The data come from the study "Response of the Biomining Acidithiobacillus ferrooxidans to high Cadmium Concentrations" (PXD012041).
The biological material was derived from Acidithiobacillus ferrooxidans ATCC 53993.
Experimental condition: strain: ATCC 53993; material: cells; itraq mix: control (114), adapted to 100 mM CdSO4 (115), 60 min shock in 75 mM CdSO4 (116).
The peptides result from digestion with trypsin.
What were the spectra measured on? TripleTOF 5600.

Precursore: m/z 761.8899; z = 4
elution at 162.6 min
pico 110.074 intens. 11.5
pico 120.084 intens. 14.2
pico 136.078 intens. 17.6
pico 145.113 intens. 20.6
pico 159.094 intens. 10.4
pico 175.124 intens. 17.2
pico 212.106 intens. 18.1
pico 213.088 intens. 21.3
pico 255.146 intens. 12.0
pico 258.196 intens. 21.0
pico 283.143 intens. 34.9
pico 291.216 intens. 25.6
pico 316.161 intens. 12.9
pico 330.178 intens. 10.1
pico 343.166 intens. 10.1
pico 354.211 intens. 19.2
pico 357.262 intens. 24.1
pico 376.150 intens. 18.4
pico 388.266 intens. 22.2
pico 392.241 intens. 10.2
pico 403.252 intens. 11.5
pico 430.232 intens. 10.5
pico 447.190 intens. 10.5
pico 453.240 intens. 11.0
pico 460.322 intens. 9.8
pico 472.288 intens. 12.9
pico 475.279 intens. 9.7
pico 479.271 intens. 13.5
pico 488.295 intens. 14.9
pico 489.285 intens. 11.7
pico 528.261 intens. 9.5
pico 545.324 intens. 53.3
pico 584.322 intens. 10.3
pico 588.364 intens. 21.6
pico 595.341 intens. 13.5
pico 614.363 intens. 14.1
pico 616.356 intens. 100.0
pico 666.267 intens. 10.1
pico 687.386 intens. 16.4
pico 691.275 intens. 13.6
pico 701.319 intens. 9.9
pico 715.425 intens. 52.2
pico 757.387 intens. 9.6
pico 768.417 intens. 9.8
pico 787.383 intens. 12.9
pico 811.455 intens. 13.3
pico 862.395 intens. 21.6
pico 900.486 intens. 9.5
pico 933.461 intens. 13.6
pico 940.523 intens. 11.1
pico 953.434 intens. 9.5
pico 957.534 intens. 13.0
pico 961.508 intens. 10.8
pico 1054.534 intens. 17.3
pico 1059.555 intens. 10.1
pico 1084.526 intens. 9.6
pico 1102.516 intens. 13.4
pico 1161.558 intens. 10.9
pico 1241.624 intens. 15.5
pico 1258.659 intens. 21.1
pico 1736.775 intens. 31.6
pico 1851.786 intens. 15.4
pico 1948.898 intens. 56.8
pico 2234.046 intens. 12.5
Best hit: (+144.10)-LVMGAVPGGAVPDYAEDWDEAERLIAR 0.90
Theoretical neutral mass: 3043.5195 Da
Precursor mass error: +3.6 ppm
Backbone bonds with an ion: 10 of 26
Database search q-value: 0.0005
Observed mass: 3043.530 Da
Annotated peaks:
* 616.356 = b5
* 1948.898 = y16
* 545.324 = b4
* 715.425 = b6
* 357.262 = b2
* 588.364 = a5
* 1258.659 = y10
* 258.196 = b1
* 376.150 = int PDY
* 136.078 = Imm-Y
* 1241.624 = y10-NH3
* 488.295 = b3
* 479.271 = y8^2
* 957.534 = y8
* 787.383 = y13^2
* 940.523 = y8-NH3
* 159.094 = Imm-W
* 757.387 = precursor-H2O^4